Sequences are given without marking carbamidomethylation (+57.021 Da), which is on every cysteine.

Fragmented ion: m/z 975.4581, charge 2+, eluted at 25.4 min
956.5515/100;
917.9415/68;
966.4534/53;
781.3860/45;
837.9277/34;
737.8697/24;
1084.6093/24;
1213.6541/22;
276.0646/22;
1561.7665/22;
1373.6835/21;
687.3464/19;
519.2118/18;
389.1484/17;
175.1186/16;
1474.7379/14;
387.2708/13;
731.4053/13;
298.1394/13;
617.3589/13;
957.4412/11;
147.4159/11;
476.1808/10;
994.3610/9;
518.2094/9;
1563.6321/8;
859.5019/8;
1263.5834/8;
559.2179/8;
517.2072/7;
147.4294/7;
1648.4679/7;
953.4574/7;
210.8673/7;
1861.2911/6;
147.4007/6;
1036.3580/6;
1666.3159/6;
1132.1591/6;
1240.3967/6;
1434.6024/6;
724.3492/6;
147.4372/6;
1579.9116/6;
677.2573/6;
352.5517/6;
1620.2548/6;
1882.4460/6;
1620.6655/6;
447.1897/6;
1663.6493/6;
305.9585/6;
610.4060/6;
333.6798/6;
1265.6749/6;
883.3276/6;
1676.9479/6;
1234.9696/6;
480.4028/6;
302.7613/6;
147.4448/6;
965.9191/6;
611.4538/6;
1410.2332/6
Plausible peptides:
  DCLSTCEQPKNTEVLR (99%)
Theoretical neutral mass: 1948.8983 Da | Precursor error: +1.7 ppm | Cleavages seen: 14 of 15 | Observed mass: 1948.902 Da
Peak assignments:
| m/z | ion |
|---|---|
| 175.1186 | y1+ |
| 276.0646 | b2+ |
| 387.2708 | y3+ |
| 389.1484 | b3+ |
| 476.1808 | b4+ |
| 559.2179 | b5-H2O+ |
| 617.3589 | y5+ |
| 687.3464 | y11++ |
| 731.4053 | y6+ |
| 737.8697 | y12++ |
| 781.3860 | y13++ |
| 837.9277 | y14++ |
| 859.5019 | y7+ |
| 917.9415 | y15++ |
| 956.5515 | y8+ |
| 966.4534 | p-H2O++ |
| 994.3610 | b8+ |
| 1084.6093 | y9+ |
| 1213.6541 | y10+ |
| 1373.6835 | y11+ |
| 1434.6024 | b12+ |
| 1474.7379 | y12+ |
| 1561.7665 | y13+ |
| 1563.6321 | b13+ |

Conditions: Sample details: run type: standard. Ion dissociation was performed by HCD. No biological sample was used; the peptides were synthesised.